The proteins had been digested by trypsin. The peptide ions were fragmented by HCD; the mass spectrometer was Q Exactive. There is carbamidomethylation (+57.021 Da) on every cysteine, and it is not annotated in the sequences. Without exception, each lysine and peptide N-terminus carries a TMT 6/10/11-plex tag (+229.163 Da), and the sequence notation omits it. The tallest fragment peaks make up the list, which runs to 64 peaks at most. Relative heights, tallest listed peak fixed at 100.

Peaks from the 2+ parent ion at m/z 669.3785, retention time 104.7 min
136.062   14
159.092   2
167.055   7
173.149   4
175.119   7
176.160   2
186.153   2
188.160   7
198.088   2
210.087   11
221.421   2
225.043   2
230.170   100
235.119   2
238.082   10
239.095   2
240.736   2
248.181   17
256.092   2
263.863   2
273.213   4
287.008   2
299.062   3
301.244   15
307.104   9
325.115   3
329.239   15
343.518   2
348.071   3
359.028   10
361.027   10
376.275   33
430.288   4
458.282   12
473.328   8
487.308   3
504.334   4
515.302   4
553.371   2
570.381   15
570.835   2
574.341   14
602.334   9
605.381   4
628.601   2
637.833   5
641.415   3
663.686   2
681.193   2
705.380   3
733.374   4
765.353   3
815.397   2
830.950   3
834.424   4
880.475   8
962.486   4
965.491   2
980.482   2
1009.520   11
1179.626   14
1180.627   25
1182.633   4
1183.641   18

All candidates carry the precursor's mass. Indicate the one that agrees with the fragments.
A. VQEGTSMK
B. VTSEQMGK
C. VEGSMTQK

Candidate C.

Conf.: confident, 99%
Matched peaks: whole tag (230.170), a1 (301.244), b1 (329.239), y1 (376.275), a2 (430.288), b2 (458.282), a3 (487.308), y2 (504.334), b3 (515.302), a4 (574.341), b4 (602.334), y3 (605.381), a5 (705.380), b5 (733.374), b6 (834.424), y6 (880.475), b7 (962.486), y7 (1009.520)